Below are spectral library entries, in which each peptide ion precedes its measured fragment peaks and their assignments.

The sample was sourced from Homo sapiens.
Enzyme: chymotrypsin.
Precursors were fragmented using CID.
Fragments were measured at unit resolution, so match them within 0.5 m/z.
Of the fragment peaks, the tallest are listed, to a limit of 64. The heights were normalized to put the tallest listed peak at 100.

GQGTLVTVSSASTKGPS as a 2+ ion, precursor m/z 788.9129
260.14, 7% "y3"
363.18, 6%
388.26, 8% "y4"
427.29, 8%
439.31, 7% "b5-H2O"
472.24, 6% "y5-NH3"
489.29, 11% "y5"
521.31, 9%
538.34, 24% "b6-H2O"
539.32, 8%
555.35, 24%
556.36, 13% "b6"
563.33, 43%
564.04, 10%
564.71, 6%
565.46, 9%
573.31, 6%
576.36, 25% "y6"
591.28, 6%
598.64, 7%
639.35, 11% "b7-H2O"
647.41, 16% "y7"
657.38, 6% "b7"
670.39, 33%
678.57, 6%
696.57, 7% "y15^2+"
720.41, 7%
721.45, 7%
727.47, 8%
734.39, 32% "y8"
736.43, 7% "b16^2+"
738.45, 32% "b8-H2O"
739.42, 9%
756.47, 23% "b8"
757.66, 9% "b8 13C"
762.30, 10%
767.27, 6%
770.73, 28%
771.42, 46%
772.35, 9%
780.05, 39% "precursor-H2O^2+"
803.38, 6% "y9-H2O"
821.43, 90% "y9"
822.40, 13% "y9 13C"
825.47, 12% "b9-H2O"
843.73, 14%
844.61, 9%
920.50, 26% "y10"
921.54, 7% "y10 13C"
983.53, 13% "b11-H2O"
1001.56, 9% "b11"
1021.55, 100% "y11"
1022.59, 20% "y11 13C"
1070.55, 6% "b12-H2O"
1120.61, 40% "y12"
1121.59, 9% "y12 13C"
1125.88, 14%
1126.72, 22%
1233.70, 12% "y13"
1317.71, 36% "b14"
1318.77, 8% "b14 13C"
1374.77, 30% "b15"
1375.76, 7% "b15 13C"
1391.77, 6% "y15"
Confidence: 0.99

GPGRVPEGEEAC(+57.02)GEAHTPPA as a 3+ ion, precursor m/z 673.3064
284.16, 15% "y3"
385.26, 4% "y4"
394.18, 5%
440.32, 5%
467.27, 4% "b5"
470.32, 6%
490.55, 4%
496.27, 7%
504.72, 9% "b10^2+"
505.60, 9%
508.22, 4%
510.27, 5%
511.34, 22%
522.36, 5% "y5"
526.38, 5%
531.32, 4%
540.45, 31% "b11^2+"
548.96, 5%
566.24, 5%
570.46, 6% "y11^2+"
573.23, 4%
579.17, 7%
593.36, 7% "y6"
596.76, 23%
602.17, 12%
605.37, 5%
606.44, 7%
611.44, 11% "b12-H2O^2+ or b18^3+"
620.51, 37% "b12^2+"
623.38, 8%
629.38, 4%
637.14, 9%
643.79, 8% "b19^3+"
649.17, 8% "b13^2+"
655.32, 15%
656.28, 6%
657.58, 3%
658.69, 26%
661.39, 7%
663.91, 7%
664.68, 7%
665.49, 4%
713.51, 18% "b14^2+"
722.30, 3% "y7"
749.01, 12% "b15^2+"
761.38, 5% "y8-H2O"
776.50, 9% "y15^2+"
779.41, 21% "y8"
780.38, 5% "y8 13C"
817.63, 17% "b16^2+"
846.10, 18%
859.14, 16% "b17-H2O^2+"
868.08, 100% "b17^2+"
869.06, 7%
879.51, 5% "b9"
894.63, 19%
907.70, 10%
916.61, 23% "b18^2+"
921.42, 4% "y9-H2O"
939.41, 18% "y9"
940.44, 6% "y9 13C"
1008.46, 5% "b10"
1010.46, 7% "y10"
1079.61, 4% "b11"
Confidence: 0.99

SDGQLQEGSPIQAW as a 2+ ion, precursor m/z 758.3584
276.10, 24% "y2"
404.21, 35% "y3"
517.26, 44% "y4"
518.29, 46%
554.25, 18%
567.01, 17%
593.26, 45%
599.44, 47%
600.37, 47%
612.28, 17% "b6-NH3"
614.31, 100% "y5"
628.19, 20%
629.34, 68% "b6"
642.42, 63%
656.46, 58%
664.91, 30%
670.46, 29%
671.39, 19%
675.94, 18%
681.74, 22%
683.42, 34%
692.47, 66%
694.28, 17%
697.49, 22%
701.39, 23% "y6"
709.62, 17%
714.55, 30%
716.48, 30%
718.54, 21%
721.43, 16%
727.80, 21%
736.89, 17%
738.03, 16%
740.30, 76% "b7-H2O"
741.23, 35% "b7-H2O 13C"
743.08, 17%
745.58, 17%
747.10, 21%
749.39, 73% "precursor-H2O^2+"
845.48, 24%
853.04, 17%
859.46, 17%
862.60, 17%
884.28, 24% "b9-H2O"
885.61, 18%
887.37, 98% "y8"
902.35, 79% "b9"
903.37, 24% "b9 13C"
915.48, 20%
916.44, 36%
917.42, 19%
962.22, 18%
963.15, 25%
966.80, 20%
997.50, 45%
998.53, 70%
999.55, 26%
1015.53, 34% "y9"
1111.55, 26% "y10-NH3"
1112.49, 69% "b11"
1128.53, 25% "y10"
1239.67, 21%
1240.55, 50% "b12"
1311.61, 56% "b13"
Confidence: 0.99

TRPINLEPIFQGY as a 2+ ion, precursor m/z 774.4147
514.19, 13% "y4"
591.24, 9%
591.98, 9%
593.33, 7%
643.37, 7%
646.66, 12%
655.64, 72% "b11^2+"
656.61, 9%
660.34, 7%
675.22, 14%
684.11, 54% "b12^2+"
685.14, 11%
689.12, 7%
691.16, 7%
695.46, 18% "b6"
696.53, 13%
698.63, 12%
700.00, 11%
701.78, 8%
708.63, 9%
709.56, 7%
713.71, 8%
715.66, 7%
719.54, 9%
720.50, 8%
724.39, 85% "y6"
725.40, 42% "y6 13C"
726.40, 8%
728.49, 8%
729.47, 7%
730.62, 9%
732.66, 7%
734.11, 9%
738.48, 10%
742.50, 8%
752.05, 7%
753.18, 10%
754.36, 9%
756.22, 12%
756.84, 15%
757.53, 18%
758.58, 8%
759.52, 7%
762.65, 11%
763.44, 9%
766.08, 36%
824.45, 100% "b7"
825.44, 54% "b7 13C"
826.44, 11%
853.48, 11% "y7"
881.55, 10%
898.40, 10%
922.54, 37%
923.39, 14%
935.23, 8%
936.05, 9%
964.62, 10%
965.62, 8%
1034.60, 39% "b9"
1035.59, 30% "b9 13C"
1181.71, 25% "b10"
1182.68, 17% "b10 13C"
1290.62, 11% "y11"
1291.64, 12% "b11-H2O"
Confidence: 0.99

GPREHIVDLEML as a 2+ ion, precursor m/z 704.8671
263.16, 4% "y2"
267.17, 3%
358.19, 3%
374.13, 3% "y3-H2O"
452.83, 7%
489.24, 4%
500.54, 2%
505.23, 2% "y4"
509.46, 12% "b9^2+"
559.86, 5%
565.02, 4%
570.57, 3%
571.51, 3%
573.95, 98% "b10^2+"
575.04, 3%
577.26, 4% "b5"
582.90, 4%
586.35, 4%
587.30, 2%
588.36, 3%
592.85, 3%
599.68, 3%
601.51, 6%
602.26, 2%
604.11, 5%
605.02, 3%
620.28, 2% "y5"
621.71, 9%
622.50, 8%
625.39, 6%
630.27, 5%
637.89, 3%
639.45, 100% "b11^2+"
643.99, 9%
648.49, 5%
649.69, 6%
655.16, 3%
681.11, 2%
682.00, 3%
683.35, 2%
686.62, 4%
687.26, 3%
690.40, 13% "b6"
691.27, 4% "b6 13C"
692.64, 5%
695.78, 17% "precursor-H2O^2+"
696.44, 9%
719.31, 3% "y6"
789.47, 20% "b7"
790.41, 6% "b7 13C"
821.34, 3%
822.38, 5%
867.66, 3%
904.44, 14% "b8"
905.39, 3% "b8 13C"
973.92, 3%
1017.53, 12% "b9"
1018.54, 4% "b9 13C"
1141.60, 6%
1142.68, 4%
1146.58, 12% "b10"
1147.57, 4% "b10 13C"
1206.66, 2%
1207.67, 3%
Confidence: 0.99